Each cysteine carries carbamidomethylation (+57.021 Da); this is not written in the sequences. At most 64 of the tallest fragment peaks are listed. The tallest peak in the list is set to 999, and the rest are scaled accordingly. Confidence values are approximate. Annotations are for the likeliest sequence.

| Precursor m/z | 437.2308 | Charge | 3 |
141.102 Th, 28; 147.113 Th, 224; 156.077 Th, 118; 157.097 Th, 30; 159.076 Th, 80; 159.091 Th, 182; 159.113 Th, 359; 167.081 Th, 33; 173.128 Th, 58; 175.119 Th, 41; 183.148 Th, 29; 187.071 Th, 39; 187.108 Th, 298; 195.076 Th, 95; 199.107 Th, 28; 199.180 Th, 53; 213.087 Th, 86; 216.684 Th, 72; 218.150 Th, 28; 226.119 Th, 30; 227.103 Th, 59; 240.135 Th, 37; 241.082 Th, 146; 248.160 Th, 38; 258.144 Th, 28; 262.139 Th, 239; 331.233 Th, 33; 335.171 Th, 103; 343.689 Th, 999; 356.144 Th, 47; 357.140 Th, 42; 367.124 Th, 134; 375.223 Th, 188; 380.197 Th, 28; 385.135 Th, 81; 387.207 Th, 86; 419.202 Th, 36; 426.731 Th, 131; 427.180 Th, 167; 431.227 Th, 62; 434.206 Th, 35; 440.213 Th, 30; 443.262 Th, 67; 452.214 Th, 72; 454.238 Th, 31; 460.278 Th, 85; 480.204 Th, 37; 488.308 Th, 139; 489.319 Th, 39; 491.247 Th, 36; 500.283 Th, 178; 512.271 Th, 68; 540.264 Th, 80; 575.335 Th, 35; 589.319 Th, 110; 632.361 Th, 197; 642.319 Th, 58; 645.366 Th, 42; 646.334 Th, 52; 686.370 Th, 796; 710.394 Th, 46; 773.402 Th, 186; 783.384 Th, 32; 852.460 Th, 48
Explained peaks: y1 +K at 147.113, y2 +T at 248.160, y5 +HQE at 642.319, y7 +PL at 852.460, y7(2+) at 426.731, b2-NH3 at 241.082, b4-H2O at 440.213, p-H2O(3+) at 431.227
Match: QESLPLHQETK - probable, 90%
Formula: C56H92N16O20; Bonds covered: 4 of 10; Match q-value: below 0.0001; Protein: Kinectin 1 (KTN1, A0AAA9SFW6); Protein positions: 191-201; Neutral mass: 1308.671 Da
Likely co-fragmented peptide: VSPEEAIK (2+), giving b2 at 187.108, y3 at 331.233, y4 at 460.278, y5 at 589.319, y6 at 686.370, y7 at 773.402

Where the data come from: Taxonomy: Bos taurus. Sample details: material: testes parenchyma. The peptides come from proteins digested with trypsin. Instrument = Q Exactive; fragmentation = HCD.